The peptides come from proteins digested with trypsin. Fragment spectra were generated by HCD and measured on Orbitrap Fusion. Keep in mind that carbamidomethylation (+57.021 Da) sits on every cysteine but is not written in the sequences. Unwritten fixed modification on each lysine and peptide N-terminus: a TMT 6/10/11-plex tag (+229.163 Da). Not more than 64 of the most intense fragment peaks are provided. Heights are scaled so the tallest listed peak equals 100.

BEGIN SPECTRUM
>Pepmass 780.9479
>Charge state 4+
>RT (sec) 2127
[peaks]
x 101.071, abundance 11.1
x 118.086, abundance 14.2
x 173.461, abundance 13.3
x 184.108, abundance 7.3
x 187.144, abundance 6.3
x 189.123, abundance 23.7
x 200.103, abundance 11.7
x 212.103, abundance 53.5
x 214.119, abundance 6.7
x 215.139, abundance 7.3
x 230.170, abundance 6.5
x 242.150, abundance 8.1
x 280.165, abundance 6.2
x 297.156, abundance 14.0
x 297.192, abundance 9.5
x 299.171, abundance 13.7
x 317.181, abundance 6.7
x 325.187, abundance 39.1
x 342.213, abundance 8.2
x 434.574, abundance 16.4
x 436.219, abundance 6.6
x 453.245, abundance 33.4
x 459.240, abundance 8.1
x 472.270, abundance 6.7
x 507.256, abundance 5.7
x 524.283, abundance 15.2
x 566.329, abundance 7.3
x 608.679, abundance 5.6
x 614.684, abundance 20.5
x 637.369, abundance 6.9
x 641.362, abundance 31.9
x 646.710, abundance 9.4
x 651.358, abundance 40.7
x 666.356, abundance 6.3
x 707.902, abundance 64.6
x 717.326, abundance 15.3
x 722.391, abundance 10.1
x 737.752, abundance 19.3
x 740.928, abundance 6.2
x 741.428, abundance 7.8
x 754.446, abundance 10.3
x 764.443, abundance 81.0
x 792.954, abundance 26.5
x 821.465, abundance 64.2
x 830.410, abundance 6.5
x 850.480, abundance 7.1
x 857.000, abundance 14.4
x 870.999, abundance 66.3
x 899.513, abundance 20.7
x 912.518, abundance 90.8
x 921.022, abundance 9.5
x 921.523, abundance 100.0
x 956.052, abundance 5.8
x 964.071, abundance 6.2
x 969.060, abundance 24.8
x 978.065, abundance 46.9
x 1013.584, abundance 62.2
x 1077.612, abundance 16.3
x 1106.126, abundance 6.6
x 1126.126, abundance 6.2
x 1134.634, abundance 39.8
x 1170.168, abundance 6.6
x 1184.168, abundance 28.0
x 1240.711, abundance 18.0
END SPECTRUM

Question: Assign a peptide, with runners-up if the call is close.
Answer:
- NDEELNKLLGGVTIAQGGVLPNIQAV, 99%

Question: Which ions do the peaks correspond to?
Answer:
101.071  imm. Q
118.086  y1
184.108  int(PN-CO)
187.144  int(TI-CO)
189.123  y2
200.103  int(AQ)
212.103  int(PN)
214.119  int(GGV)
215.139  int(TI)
230.170  whole tag
242.150  int(IQ)
299.171  y3-H2O
317.181  y3
325.187  int(LPN)
453.245  int(PNIQ)
459.240  b2
524.283  int(PNIQA)
641.362  y6
651.358  b7 2+
707.902  b8 2+
717.326  b4
754.446  y7
764.443  b9 2+
792.954  b10 2+
821.465  b11 2+
830.410  b5
870.999  b12 2+
912.518  b13-H2O 2+
921.523  b13 2+
969.060  b14-H2O 2+
978.065  b14 2+
1013.584  b15 2+
1077.612  b16 2+
1106.126  b17 2+
1126.126  b18-NH3 2+
1134.634  b18 2+
1184.168  b19 2+
1240.711  b20 2+

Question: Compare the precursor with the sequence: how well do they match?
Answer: The m/z should be 780.9472 in theory, so the error is +0.9 ppm.

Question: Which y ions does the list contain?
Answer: y1, y2, y3, y6 and y7.

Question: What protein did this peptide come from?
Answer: Histone H2A type 1-A (H2AC1, Q96QV6), residues 90 to 115; it is shared, with other genes numbering 2.

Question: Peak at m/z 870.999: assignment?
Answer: The peak at m/z 870.999 is the ion b12 2+, which here means the first 12 residues (NDEELNKLLGGV), charge 2+.